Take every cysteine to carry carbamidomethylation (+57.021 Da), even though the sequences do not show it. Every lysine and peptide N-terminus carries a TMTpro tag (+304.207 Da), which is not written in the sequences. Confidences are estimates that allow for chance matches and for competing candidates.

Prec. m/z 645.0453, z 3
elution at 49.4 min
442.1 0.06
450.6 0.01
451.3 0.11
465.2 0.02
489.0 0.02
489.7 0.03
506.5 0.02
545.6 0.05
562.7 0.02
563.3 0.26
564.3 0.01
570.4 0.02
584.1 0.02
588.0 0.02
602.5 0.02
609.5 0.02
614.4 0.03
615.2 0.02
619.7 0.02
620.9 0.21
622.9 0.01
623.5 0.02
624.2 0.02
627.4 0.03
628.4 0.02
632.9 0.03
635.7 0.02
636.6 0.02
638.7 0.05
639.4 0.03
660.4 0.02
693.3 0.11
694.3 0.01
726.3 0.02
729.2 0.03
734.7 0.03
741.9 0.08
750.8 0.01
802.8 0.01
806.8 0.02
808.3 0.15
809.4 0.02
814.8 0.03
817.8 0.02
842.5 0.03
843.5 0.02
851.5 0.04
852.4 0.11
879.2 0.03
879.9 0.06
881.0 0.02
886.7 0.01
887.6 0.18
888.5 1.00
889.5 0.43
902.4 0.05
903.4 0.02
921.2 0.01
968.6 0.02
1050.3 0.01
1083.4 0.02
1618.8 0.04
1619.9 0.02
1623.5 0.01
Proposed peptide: CLDDIEKK
Confidence: 0.99
PTMs: only the fixed ones; Formula: C66[13C]21H148N14[15N]6O25S; Monoisotopic mass: 1932.1172 Da; Explained intensity: 25%; Taxon: Homo sapiens
Ion assignments:
442.1 0.06 [unknown]
450.6 0.01 [unknown]
451.3 0.11 [y(1)]
465.2 0.02 [b(1)]
489.0 0.02 [unknown]
489.7 0.03 [unknown]
506.5 0.02 [unknown]
545.6 0.05 [unknown]
562.7 0.02 [unknown]
563.3 0.26 [y(4)^2]
564.3 0.01 [unknown]
570.4 0.02 [unknown]
584.1 0.02 [unknown]
588.0 0.02 [unknown]
602.5 0.02 [unknown]
609.5 0.02 [unknown]
614.4 0.03 [unknown]
615.2 0.02 [unknown]
619.7 0.02 [unknown]
620.9 0.21 [y(5)^2]
622.9 0.01 [unknown]
623.5 0.02 [unknown]
624.2 0.02 [unknown]
627.4 0.03 [unknown]
628.4 0.02 [unknown]
632.9 0.03 [unknown]
635.7 0.02 [unknown]
636.6 0.02 [unknown]
638.7 0.05 [unknown]
639.4 0.03 [unknown]
660.4 0.02 [unknown]
693.3 0.11 [b(3)]
694.3 0.01 [b(3) M+1]
726.3 0.02 [unknown]
729.2 0.03 [unknown]
734.7 0.03 [unknown]
741.9 0.08 [b(7)^2]
750.8 0.01 [unknown]
802.8 0.01 [unknown]
806.8 0.02 [unknown]
808.3 0.15 [b(4)]
809.4 0.02 [b(4) M+1]
814.8 0.03 [unknown]
817.8 0.02 [unknown]
842.5 0.03 [unknown]
843.5 0.02 [unknown]
851.5 0.04 [unknown]
852.4 0.11 [unknown]
879.2 0.03 [unknown]
879.9 0.06 [unknown]
881.0 0.02 [unknown]
886.7 0.01 [unknown]
887.6 0.18 [unknown]
888.5 1.00 [unknown]
889.5 0.43 [unknown]
902.4 0.05 [unknown]
903.4 0.02 [unknown]
921.2 0.01 [unknown]
968.6 0.02 [unknown]
1050.3 0.01 [unknown]
1083.4 0.02 [unknown]
1618.8 0.04 [unknown]
1619.9 0.02 [unknown]
1623.5 0.01 [unknown]

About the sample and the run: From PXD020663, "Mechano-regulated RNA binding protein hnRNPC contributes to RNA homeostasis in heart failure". The sample analysed here came from Homo sapiens. FASP tryptic digestion, TMTpro 16-plex or TMT 10-plex labelling, basic reversed-phase prefractionation into 10 concatenated fractions, nanoLC on C18 Orbitrap Fusion Lumos, data-dependent SPS-MS3 reporter quantitation. Digestion protease: trypsin. Note that the data were acquired on Orbitrap Fusion Lumos with CID fragmentation. Fragment masses are of low resolution, good to about 0.5 m/z.